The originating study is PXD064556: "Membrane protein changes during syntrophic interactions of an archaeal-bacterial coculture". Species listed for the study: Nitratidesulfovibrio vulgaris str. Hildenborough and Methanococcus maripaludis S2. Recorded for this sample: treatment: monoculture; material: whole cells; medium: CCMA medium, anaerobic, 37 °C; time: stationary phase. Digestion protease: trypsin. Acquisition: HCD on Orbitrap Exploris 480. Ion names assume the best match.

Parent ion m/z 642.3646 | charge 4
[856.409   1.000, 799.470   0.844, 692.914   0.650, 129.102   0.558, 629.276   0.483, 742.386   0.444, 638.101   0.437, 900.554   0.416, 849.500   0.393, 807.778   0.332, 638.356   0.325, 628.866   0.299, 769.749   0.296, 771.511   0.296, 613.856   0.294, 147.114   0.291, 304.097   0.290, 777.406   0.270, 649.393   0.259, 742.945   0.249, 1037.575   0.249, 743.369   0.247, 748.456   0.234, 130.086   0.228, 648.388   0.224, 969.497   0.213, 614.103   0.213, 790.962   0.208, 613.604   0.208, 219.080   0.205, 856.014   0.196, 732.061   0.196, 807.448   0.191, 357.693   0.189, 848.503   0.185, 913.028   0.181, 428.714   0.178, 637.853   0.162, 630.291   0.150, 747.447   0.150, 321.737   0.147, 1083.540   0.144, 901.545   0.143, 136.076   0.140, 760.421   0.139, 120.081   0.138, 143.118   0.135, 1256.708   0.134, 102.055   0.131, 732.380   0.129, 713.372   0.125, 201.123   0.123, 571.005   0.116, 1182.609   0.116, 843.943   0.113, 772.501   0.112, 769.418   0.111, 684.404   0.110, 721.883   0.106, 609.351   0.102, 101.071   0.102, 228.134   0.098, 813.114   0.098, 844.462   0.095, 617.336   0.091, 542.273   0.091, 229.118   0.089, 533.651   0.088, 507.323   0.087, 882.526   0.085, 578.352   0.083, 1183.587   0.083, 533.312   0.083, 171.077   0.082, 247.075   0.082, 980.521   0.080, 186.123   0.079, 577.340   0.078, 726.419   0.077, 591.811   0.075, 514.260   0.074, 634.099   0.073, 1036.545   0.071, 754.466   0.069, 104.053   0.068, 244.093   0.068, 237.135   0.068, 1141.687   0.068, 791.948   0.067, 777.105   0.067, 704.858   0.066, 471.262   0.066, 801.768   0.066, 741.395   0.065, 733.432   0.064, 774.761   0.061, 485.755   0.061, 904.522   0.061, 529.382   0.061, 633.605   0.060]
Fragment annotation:
y1: 147.114
y4: 529.382
y5²⁺: 321.737
y6: 771.511
y7: 900.554
y8²⁺: 507.323
y9: 1141.687
y10: 1256.708
y10²⁺: 628.866
y11²⁺: 692.914
y13²⁺: 799.470
y13³⁺: 533.312
y14²⁺: 856.014
y14³⁺: 571.005
y15²⁺: 913.028
y20⁴⁺: 613.604
b2: 229.118
b4: 514.260
b6: 742.386
b7: 856.409
b7²⁺: 428.714
b8: 969.497
b9: 1083.540
b9²⁺: 542.273
b10: 1182.609
b10²⁺: 591.811
b12²⁺: 713.372
b13²⁺: 777.406
b18³⁺: 732.061
b19³⁺: 769.749
b20³⁺: 807.448
y1-H2O: 129.102
y1-NH3: 130.086
y7-H2O: 882.526
y11-NH3²⁺: 684.404
y12-H2O²⁺: 733.432
y13-NH3²⁺: 790.962
y15-NH3²⁺: 904.522
b12-NH3²⁺: 704.858
a2: 201.123
p-H2O⁴⁺: 637.853
p-NH3⁴⁺: 638.101
int. IN: 228.134
int. DQ: 244.093
Imm-Q: 101.071
Imm-E: 102.055
y20⁴⁺ iso1: 613.856
y20⁴⁺ iso2: 614.103
p-NH3⁴⁺ iso1: 638.356
b20³⁺ iso1: 807.778
Match: DLREDININVKDQIEEIRLLK
Confidence: very high, 99%
Modifications: none | Error: +6.5 ppm | Share of listed intensity explained: 62% | Backbone bonds with an ion: 18 of 20 | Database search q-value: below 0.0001 | Protein: Phosphoserine phosphatase (MMP0542, Q6LZT1) | Position in protein: 52-72 | Precursor neutral mass: 2565.429 Da